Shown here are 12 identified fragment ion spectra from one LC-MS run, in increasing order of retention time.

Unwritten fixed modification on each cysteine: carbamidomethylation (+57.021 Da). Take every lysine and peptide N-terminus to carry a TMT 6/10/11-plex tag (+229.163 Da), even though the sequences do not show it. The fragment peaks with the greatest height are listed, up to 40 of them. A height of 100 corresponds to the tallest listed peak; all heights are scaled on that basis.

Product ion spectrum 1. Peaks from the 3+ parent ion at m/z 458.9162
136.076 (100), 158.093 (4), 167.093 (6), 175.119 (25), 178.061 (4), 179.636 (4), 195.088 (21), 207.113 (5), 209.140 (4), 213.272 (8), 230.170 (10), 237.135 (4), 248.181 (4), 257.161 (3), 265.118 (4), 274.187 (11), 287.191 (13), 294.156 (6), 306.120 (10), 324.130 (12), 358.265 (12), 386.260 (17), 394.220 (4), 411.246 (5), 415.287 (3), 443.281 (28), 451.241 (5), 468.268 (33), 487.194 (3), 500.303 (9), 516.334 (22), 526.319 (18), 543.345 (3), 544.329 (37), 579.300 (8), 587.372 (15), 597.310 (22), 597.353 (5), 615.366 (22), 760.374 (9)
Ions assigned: imm Y at 136.076 | y1-NH3 at 158.093 | internal-GH-CO at 167.093 | y1 at 175.119 | internal-GH at 195.088 | internal-HV-CO at 209.140 | cleaved tag at 230.170 | internal-HV at 237.135 | y2-NH3 at 257.161 | y2 at 274.187 | b1 at 287.191 | internal-GHV at 294.156 | internal-EGH-H2O at 306.120 | internal-EGH at 324.130 | a2 at 358.265 | b2 at 386.260 | y3-NH3 at 394.220 | y3 at 411.246 | a3 at 415.287 | b3 at 443.281 | y4-NH3 at 451.241 | y4 at 468.268 | internal-YEGH at 487.194 | a4 at 516.334 | b4-H2O at 526.319 | b4 at 544.329 | y5-H2O at 579.300 | a5 at 587.372 | y5 at 597.310 | b5-H2O at 597.353 | b5 at 615.366 | y6 at 760.374
Possible peptides:
1) GVGTAYEGHVR: 0.99

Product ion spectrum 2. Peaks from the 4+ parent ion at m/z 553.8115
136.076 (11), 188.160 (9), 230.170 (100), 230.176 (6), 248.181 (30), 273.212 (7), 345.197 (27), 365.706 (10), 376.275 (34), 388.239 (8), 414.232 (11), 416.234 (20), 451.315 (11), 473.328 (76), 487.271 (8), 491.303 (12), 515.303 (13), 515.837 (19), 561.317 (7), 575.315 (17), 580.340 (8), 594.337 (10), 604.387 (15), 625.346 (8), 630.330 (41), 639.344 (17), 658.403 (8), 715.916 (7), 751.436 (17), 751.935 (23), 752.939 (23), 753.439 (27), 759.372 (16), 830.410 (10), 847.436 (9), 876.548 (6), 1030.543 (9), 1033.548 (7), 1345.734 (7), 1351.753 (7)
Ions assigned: cleaved tag at 230.170 | b4^2+ at 365.706 | y1 at 376.275 | b5^2+ at 414.232 | y2 at 491.303 | b8^2+ at 575.315 | y3 at 604.387 | b9^2+ at 639.344
Possible peptides:
1) SQERPPPQQPPHLDK: 0.99
Likely co-fragmented peptide: DAVDEAKPK [z=3] - b2 at 416.234 | y2 at 473.328 | b3 at 515.303 | b4 at 630.330 | b5 at 759.372 | b6 at 830.410

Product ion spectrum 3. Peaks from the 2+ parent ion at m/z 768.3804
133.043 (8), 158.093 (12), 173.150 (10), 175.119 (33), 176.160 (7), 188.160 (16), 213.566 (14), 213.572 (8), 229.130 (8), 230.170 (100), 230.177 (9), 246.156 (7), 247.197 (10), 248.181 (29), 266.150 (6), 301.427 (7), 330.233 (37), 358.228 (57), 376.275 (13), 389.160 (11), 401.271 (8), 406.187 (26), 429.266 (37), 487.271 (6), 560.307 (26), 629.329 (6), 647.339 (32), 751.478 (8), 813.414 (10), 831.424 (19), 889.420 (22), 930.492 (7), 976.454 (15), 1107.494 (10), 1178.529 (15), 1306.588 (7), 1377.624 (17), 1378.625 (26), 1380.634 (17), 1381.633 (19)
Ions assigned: imm C(cam) at 133.043 | y1-NH3 at 158.093 | y1 at 175.119 | y2-NH3 at 229.130 | cleaved tag at 230.170 | y2 at 246.156 | a1 at 330.233 | b1 at 358.228 | y3-NH3 at 389.160 | a2 at 401.271 | y3 at 406.187 | b2 at 429.266 | b3 at 560.307 | b4-H2O at 629.329 | b4 at 647.339 | b6-H2O at 813.414 | b6 at 831.424 | y8 at 889.420 | b7 at 930.492 | y9 at 976.454 | y10 at 1107.494 | y11 at 1178.529
Possible peptides:
1) QAMSPSVAECAR: 0.99

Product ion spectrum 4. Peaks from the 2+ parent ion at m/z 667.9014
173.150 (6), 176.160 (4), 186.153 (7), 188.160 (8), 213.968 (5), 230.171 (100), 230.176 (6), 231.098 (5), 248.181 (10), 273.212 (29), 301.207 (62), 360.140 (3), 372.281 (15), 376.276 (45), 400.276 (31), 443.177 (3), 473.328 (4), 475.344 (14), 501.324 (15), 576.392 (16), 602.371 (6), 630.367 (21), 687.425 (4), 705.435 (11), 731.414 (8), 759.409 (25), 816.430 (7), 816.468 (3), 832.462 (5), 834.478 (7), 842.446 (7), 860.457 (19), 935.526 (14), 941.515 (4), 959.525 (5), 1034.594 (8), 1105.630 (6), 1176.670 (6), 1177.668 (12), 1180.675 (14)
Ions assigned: cleaved tag at 230.171 | internal-TE at 231.098 | a1 at 273.212 | b1 at 301.207 | internal-TEE at 360.140 | a2 at 372.281 | y1 at 376.276 | b2 at 400.276 | a3 at 473.328 | y2 at 475.344 | b3 at 501.324 | y3 at 576.392 | a4 at 602.371 | b4 at 630.367 | y4-H2O at 687.425 | y4 at 705.435 | a5 at 731.414 | b5 at 759.409 | y5-H2O at 816.468 | a6 at 832.462 | y5 at 834.478 | b6-H2O at 842.446 | b6 at 860.457 | y6 at 935.526 | b7-H2O at 941.515 | b7 at 959.525 | y7 at 1034.594
Possible peptides:
1) AVTEETVK: 0.99

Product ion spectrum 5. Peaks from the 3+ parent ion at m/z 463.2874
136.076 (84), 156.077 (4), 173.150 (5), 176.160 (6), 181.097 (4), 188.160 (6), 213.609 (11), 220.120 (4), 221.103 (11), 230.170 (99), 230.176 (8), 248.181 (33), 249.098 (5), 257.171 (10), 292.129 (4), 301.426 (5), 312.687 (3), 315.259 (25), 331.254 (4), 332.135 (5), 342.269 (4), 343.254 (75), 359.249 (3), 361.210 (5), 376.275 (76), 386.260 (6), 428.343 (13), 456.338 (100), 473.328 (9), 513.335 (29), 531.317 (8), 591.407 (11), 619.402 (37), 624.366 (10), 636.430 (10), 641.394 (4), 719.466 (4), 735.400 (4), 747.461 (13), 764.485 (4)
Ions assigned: imm Y at 136.076 | cleaved tag at 230.170 | y2^2+ at 257.171 | internal-YQ at 292.129 | y3-NH3^2+ at 312.687 | a1 at 315.259 | b1 at 343.254 | y1-NH3 at 359.249 | y1 at 376.275 | a2 at 428.343 | b2 at 456.338 | y2 at 513.335 | a3 at 591.407 | b3 at 619.402 | y3-NH3 at 624.366 | y3 at 641.394 | a4 at 719.466 | b4 at 747.461
Possible peptides:
1) LLYQQHK: 0.99

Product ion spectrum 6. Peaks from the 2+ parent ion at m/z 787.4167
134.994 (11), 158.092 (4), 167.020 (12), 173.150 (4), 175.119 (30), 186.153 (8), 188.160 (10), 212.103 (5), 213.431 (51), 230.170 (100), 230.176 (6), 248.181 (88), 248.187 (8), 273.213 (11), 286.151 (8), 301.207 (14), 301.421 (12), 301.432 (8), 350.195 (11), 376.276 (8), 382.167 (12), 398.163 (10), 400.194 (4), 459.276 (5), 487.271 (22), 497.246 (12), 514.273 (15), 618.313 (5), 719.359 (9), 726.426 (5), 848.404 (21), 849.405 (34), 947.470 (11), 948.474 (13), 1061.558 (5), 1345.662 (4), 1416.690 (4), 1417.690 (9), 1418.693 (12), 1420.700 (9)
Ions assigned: y1-NH3 at 158.092 | y1 at 175.119 | cleaved tag at 230.170 | a1 at 273.213 | y2-NH3 at 286.151 | b1 at 301.207 | y3-NH3 at 400.194 | a3 at 459.276 | b3 at 487.271 | y4-NH3 at 497.246 | y4 at 514.273 | b4 at 618.313 | b5 at 719.359 | y6 at 726.426 | b6 at 848.404 | b7 at 947.470
Possible peptides:
1) AGEMTEVLPNQR: 0.99

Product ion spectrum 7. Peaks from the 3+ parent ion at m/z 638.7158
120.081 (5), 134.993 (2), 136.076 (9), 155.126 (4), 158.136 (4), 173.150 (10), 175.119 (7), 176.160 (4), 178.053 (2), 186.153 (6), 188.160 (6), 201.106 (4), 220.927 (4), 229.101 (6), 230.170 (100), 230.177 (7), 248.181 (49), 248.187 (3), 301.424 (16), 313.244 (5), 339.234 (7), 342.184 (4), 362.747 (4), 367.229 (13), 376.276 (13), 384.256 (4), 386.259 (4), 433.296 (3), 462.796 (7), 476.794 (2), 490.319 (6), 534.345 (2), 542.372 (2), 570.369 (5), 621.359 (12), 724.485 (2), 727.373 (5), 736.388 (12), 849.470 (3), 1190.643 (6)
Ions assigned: cleaved tag at 230.170 | a1 at 339.234 | internal-PML at 342.184 | b2^2+ at 362.747 | b1 at 367.229 | y1 at 376.276 | b4^2+ at 476.794 | y2 at 490.319 | y3 at 621.359 | b2 at 724.485 | y4 at 736.388 | y5 at 849.470 | y8 at 1190.643
Possible peptides:
1) HKPMLIDMNK: 0.99

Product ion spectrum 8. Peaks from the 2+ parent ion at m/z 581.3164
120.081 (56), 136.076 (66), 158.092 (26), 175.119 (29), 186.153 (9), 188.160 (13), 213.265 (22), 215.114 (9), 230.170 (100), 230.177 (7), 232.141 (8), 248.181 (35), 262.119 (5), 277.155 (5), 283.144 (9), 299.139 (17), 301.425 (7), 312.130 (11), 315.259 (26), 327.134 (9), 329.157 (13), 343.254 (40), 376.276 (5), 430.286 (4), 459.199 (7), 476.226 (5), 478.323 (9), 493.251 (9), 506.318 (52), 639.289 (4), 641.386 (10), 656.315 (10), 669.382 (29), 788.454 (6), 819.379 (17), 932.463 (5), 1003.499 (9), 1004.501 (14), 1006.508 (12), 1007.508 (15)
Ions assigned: imm F at 120.081 | imm Y at 136.076 | y1-NH3 at 158.092 | y1 at 175.119 | y2-NH3 at 215.114 | cleaved tag at 230.170 | y2 at 232.141 | internal-FN at 262.119 | internal-YY-CO at 299.139 | a1 at 315.259 | internal-YY at 327.134 | y3-NH3 at 329.157 | b1 at 343.254 | y4-NH3 at 476.226 | a2 at 478.323 | y4 at 493.251 | b2 at 506.318 | y5-NH3 at 639.289 | a3 at 641.386 | y5 at 656.315 | b3 at 669.382 | y6 at 819.379
Possible peptides:
1) LYYFNGR: 0.99

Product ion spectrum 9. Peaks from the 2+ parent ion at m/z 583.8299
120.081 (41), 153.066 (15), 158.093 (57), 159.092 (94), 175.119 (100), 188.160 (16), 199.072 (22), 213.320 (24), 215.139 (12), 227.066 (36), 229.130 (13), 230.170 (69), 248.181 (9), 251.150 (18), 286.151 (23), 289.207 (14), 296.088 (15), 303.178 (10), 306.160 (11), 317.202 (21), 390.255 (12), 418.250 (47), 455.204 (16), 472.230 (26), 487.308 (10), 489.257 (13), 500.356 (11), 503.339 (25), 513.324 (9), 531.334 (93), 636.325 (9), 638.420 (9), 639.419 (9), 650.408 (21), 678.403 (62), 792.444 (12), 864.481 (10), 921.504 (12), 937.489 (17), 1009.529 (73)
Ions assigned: imm F at 120.081 | y1-NH3 at 158.093 | imm W at 159.092 | y1 at 175.119 | internal-TL at 215.139 | y2-NH3 at 229.130 | cleaved tag at 230.170 | y3-NH3 at 286.151 | a1 at 289.207 | y3 at 303.178 | b1 at 317.202 | a2 at 390.255 | b2 at 418.250 | y4-NH3 at 472.230 | y4 at 489.257 | a3 at 503.339 | b3-H2O at 513.324 | b3 at 531.334 | y5 at 636.325 | a4 at 650.408 | b4 at 678.403 | b5 at 864.481 | b6 at 921.504
Possible peptides:
1) STLFWGAR: 0.99

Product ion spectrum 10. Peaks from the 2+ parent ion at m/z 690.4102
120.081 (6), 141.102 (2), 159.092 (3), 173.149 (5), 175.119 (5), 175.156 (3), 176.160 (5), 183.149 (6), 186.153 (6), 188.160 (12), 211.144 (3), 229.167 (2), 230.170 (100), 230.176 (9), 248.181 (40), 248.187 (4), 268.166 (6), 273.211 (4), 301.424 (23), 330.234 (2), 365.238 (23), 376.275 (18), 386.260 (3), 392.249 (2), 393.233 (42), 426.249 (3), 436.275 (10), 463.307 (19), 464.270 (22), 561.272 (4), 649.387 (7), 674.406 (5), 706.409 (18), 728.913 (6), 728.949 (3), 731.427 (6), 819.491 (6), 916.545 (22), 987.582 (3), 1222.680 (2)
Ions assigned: imm W at 159.092 | internal-PL-CO at 183.149 | internal-PL at 211.144 | cleaved tag at 230.170 | internal-PLG at 268.166 | a1 at 365.238 | y1 at 376.275 | b1 at 393.233 | a2 at 436.275 | y2 at 463.307 | b2 at 464.270 | y3 at 649.387 | b4 at 674.406 | y4 at 706.409 | b5 at 731.427 | y5 at 819.491 | y6 at 916.545 | y7 at 987.582
Possible peptides:
1) YAPLGWSK: 0.99

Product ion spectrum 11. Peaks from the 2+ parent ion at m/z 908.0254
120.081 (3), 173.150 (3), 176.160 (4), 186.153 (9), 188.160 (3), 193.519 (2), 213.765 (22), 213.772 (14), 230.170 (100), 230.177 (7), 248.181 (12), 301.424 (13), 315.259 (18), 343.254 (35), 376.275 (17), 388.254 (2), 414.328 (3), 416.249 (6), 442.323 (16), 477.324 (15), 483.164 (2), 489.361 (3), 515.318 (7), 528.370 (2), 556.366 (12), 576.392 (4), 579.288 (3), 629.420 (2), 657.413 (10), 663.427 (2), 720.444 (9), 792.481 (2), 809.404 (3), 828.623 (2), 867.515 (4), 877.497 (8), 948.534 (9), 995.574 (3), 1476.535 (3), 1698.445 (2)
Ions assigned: imm F at 120.081 | cleaved tag at 230.170 | a1 at 315.259 | b1 at 343.254 | y1 at 376.275 | a2 at 414.328 | b2 at 442.323 | y2 at 477.324 | a3 at 528.370 | b3 at 556.366 | y3 at 576.392 | a4 at 629.420 | b4 at 657.413 | y4 at 663.427 | y5 at 720.444 | y6 at 867.515 | b6 at 877.497 | b7 at 948.534 | y8 at 995.574
Possible peptides:
1) IVNTYGAFGSVTK: 0.99

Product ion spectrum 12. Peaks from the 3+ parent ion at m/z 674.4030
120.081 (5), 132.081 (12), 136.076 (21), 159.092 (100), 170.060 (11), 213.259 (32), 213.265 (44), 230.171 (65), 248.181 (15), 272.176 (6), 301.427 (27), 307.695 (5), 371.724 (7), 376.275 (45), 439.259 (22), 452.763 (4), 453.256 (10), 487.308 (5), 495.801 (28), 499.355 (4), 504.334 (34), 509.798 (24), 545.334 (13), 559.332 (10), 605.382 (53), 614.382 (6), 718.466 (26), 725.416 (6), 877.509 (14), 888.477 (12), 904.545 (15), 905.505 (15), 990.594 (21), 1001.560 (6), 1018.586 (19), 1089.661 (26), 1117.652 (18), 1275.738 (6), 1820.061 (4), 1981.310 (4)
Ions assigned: imm Y at 136.076 | imm W at 159.092 | cleaved tag at 230.171 | b3^2+ at 307.695 | b4^2+ at 371.724 | y1 at 376.275 | b5^2+ at 453.256 | y2-NH3 at 487.308 | b2 at 499.355 | y2 at 504.334 | b6^2+ at 509.798 | b7^2+ at 559.332 | y3 at 605.382 | b3 at 614.382 | y4 at 718.466 | b4-NH3 at 725.416 | a5 at 877.509 | b5-NH3 at 888.477 | y5 at 904.545 | b5 at 905.505 | a6 at 990.594 | b6-NH3 at 1001.560 | b6 at 1018.586 | a7 at 1089.661 | b7 at 1117.652
Possible peptides:
1) IRDQYLVWLTQK: 0.99

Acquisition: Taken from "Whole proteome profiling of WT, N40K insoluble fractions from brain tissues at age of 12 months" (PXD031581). The sample was sourced from Mus musculus. The sample: run type: fraction series; material: hippocampus; time: 12 months of age; extract: RIPA-insoluble fraction (8 M urea, 2% SDS); tmt mix: wild type and N40K transgenic; fraction: 32. Proteins were proteolysed with trypsin. Instrument = Q Exactive HF; fragmentation = HCD.